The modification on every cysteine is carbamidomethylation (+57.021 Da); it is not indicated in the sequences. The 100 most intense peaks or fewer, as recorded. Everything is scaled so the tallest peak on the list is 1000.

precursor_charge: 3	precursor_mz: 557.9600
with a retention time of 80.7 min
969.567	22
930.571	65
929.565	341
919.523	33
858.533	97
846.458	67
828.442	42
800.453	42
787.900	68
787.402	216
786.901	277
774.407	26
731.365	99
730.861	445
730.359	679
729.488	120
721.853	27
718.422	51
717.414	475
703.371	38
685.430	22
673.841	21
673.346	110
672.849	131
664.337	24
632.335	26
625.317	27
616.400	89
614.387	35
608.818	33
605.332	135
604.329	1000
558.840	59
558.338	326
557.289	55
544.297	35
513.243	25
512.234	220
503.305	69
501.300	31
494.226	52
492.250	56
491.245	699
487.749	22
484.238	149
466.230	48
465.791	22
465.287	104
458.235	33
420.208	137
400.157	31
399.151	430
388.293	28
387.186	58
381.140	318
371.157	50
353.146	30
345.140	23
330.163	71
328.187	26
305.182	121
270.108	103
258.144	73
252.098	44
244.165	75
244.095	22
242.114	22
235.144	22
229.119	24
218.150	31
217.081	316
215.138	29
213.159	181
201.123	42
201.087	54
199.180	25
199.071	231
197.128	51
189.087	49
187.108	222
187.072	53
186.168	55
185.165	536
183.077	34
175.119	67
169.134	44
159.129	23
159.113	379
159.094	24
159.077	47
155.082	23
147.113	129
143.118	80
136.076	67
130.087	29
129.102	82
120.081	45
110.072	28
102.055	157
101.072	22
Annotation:
y(1): 175.119
y(5): 632.335
y(6): 703.371
y(8)^2: 487.749
y(9)^2: 544.297
y(10)^2: 608.818
y(11)^2: 672.849
y(12)^2: 730.359
y(13)^2: 786.901
b(2): 213.159
b(3): 328.187
y(11)-NH3^2: 664.337
y(12)-NH3^2: 721.853
a(2): 185.165
int(EQS): 345.140
imm. Q: 101.072
imm. E: 102.055
a(2) M+1: 186.168
y(11)^2 M+1: 673.346
y(12)^2 M+1: 730.861
y(12)^2 M+2: 731.365
y(13)^2 M+1: 787.402
y(13)^2 M+2: 787.900
Shortlist:
  VLDQEIRDAEQSLR - confident
Modifications: none
Calculated mass: 1670.8588 Da
Order taken from the database: R7-D8, E10-L13

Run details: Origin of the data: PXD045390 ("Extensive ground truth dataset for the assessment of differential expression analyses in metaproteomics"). The peptides come from proteins digested with trypsin. Measured on Orbitrap Exploris 480 (HCD).